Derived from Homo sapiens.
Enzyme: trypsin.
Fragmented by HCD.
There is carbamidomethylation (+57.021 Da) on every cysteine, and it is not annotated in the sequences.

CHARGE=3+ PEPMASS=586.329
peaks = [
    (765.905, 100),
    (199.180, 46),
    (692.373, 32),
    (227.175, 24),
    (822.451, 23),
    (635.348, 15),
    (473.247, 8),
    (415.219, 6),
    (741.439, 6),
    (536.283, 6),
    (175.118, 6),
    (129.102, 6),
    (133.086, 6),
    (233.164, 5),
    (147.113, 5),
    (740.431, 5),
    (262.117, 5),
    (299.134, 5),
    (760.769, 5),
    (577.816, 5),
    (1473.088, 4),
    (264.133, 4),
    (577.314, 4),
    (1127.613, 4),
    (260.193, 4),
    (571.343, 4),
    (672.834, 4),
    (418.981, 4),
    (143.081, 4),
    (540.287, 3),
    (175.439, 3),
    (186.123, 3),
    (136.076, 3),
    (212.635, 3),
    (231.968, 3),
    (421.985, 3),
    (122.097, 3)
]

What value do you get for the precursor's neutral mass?
1755.965 Da. Working: subtract the proton mass 1.00728 from the m/z, then multiply by 3.

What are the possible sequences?
- ILFNVVLEAREPGSGR (confidence 99%)

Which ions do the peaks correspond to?
y(1) at 175.12 | y(5) at 473.25 | y(8)(2+) at 415.22 | y(10)(2+) at 536.28 | y(12)(2+) at 635.35 | y(13)(2+) at 692.37 | y(14)(2+) at 765.91 | y(15)(2+) at 822.45 | b(2) at 227.18 | a(2) at 199.18 | internal FN at 262.12 | internal PGSG at 299.13